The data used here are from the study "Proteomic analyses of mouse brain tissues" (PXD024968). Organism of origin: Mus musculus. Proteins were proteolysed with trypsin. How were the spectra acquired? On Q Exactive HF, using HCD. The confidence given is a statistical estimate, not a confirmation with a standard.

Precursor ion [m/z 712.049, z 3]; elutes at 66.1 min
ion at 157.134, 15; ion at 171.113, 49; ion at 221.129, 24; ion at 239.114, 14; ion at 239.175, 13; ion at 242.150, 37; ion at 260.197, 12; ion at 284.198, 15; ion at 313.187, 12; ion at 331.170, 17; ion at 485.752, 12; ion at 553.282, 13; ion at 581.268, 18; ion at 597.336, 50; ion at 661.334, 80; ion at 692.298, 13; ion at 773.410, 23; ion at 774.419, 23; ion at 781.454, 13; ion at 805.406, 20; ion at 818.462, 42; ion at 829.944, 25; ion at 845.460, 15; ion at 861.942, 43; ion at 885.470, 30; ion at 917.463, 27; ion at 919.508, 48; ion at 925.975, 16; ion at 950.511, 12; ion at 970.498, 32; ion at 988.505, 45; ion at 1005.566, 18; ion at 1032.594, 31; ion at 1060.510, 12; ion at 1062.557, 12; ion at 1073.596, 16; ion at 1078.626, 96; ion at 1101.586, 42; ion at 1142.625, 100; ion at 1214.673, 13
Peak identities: 661.33 y(5)+, 331.17 y(5)++, 774.42 y(6)+ +I, 845.46 y(7)+ +A, 1142.63 y(10)+ +PSL, 805.41 y(14)++, 861.94 y(15)++ +L, 925.98 y(16)++ +Q, 171.11 b(2)+ +VA, 284.20 b(3)+ +I, 597.34 y(5)-CH4SO+, 781.45 y(7)-CH4SO+, 1078.63 y(10)-CH4SO+, 773.41 y(14)-CH4SO++, 829.94 y(15)-CH4SO++, 917.46 y(16)-NH3++, 313.19 int. AIQ
Interpretation: VAIQLNDTHPSLAIPELM[Oxidation]R, fairly confident
Share of listed intensity explained: 54% | Cleavages seen: 8 of 18 | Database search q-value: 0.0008 | Residues the ladder does not order: V1-A2, N6-H9, P10-L12, P15-R19
Likely co-fragmented peptide: STTLRVDQSILTGESVSVIK, 3+, precursor 711.73. Ions: 260.20 y(2)+, 818.46 y(8)+, 919.51 y(9)+, 988.51 b(9)+, 1032.59 y(10)+, 1101.59 b(10)+, 1214.67 b(11)+